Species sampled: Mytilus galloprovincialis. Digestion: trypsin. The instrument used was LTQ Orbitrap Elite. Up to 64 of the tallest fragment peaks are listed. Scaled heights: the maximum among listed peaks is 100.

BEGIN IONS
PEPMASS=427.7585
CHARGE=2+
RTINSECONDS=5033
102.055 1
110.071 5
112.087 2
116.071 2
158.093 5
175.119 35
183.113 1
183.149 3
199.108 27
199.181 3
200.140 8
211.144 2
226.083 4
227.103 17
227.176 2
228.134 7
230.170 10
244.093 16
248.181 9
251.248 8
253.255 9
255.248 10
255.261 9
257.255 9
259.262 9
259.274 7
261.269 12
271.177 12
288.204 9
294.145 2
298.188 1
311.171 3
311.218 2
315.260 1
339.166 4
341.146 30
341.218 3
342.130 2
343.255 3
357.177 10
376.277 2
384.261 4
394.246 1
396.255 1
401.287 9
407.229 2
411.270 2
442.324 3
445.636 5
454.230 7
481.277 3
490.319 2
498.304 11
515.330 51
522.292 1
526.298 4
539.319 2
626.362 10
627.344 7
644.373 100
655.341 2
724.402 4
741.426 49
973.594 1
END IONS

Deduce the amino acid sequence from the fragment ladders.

For precursor m/z 427.7585 and charge 2+: neutral mass 853.502 Da.

y series, C-terminal residue first, counted from water plus a proton (19.018):
y1 175.119: +156.101 = R
y2 288.204: +113.085 = L/I
y3 401.287: +113.083 = L/I
y4 515.330: +114.043 = N
y5 644.373: +129.043 = E
y6 741.426: +97.053 = P
Final y -> MH+: 113.08 = L/I

b series, N-terminal end first, starting from the mass of a proton (1.007):
b2 211.144: +210.137 = a gap that could be L/I + P
b4 454.230: +243.086 = a gap that could be D + Q, or E + N, or G + W
Interval from the last b ion to the full peptide (MH+ less H2O): 382.27 = a stretch of undetermined residues

Result: IPENLLR, 853.502 Da (calculated). These steps cannot tell L from I.

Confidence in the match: 0.99
Peak annotations: 102.055: imm(E), 112.087: imm(R-NH3), 158.093: y1-NH3, 175.119: y1, 183.149: a2, 199.108: internal PE-CO, 199.181: internal LL-CO, 200.140: internal NL-CO, 211.144: b2, 226.083: internal EN-H2O, 227.103: internal PE, 227.176: internal LL, 228.134: internal NL, 244.093: internal EN, 271.177: y2-NH3, 288.204: y2, 339.166: internal ENL-H2O, 341.146: internal PEN, 341.218: internal NLL, 357.177: internal ENL, 384.261: y3-NH3, 401.287: y3, 454.230: b4, 498.304: y4-NH3, 515.330: y4, 626.362: y5-H2O, 627.344: y5-NH3, 644.373: y5, 724.402: y6-NH3, 741.426: y6